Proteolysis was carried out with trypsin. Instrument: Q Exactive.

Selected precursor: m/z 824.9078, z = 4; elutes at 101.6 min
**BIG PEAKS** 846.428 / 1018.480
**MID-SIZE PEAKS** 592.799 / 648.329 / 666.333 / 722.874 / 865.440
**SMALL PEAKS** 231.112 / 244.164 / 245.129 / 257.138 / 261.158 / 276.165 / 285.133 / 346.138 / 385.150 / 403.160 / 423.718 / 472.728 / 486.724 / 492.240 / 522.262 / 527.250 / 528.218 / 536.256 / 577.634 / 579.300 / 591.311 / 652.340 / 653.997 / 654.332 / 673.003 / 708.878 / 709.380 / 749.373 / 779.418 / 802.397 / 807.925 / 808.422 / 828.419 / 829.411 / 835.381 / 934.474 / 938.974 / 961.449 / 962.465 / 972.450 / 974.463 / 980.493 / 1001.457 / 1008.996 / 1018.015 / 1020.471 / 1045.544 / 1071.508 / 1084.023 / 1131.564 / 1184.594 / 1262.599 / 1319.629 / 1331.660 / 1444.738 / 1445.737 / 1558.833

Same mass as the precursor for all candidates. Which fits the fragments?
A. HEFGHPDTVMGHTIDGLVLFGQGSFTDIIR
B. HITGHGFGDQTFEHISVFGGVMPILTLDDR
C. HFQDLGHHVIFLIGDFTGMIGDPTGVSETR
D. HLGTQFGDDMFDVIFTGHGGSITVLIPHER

Candidate C. Matching b and y ions: 2 for A, 0 for B, 29 for C and 0 for D.

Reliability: confident
Fragment matches: y8 846.428, y10 1018.480, b12++ 722.874, b15++ 865.440, b11++ 666.333, b10++ 592.799, y6 648.329, b9++ 536.256, b8++ 486.724, b13++ 779.418, y4 492.240, y2 276.165, b18++ 1018.015, y9 961.449, y8++ 423.718, y11 1131.564, b2 285.133, y7 749.373, b18-H2O++ 1008.996, y8-H2O 828.419, b10 1184.594, b4 528.218, b7 835.381, b14++ M+1 808.422, b16++ 938.974, b17-H2O++ 980.493, b14++ 807.925, a2 257.138, b9 1071.508, y13 1319.629, b12 M+1 1445.737, int IF 261.158, b12 1444.738, b11 1331.660, b9-H2O++ 527.250, y5 591.311, int MI 245.129, y10-NH3 1001.457, y12 1262.599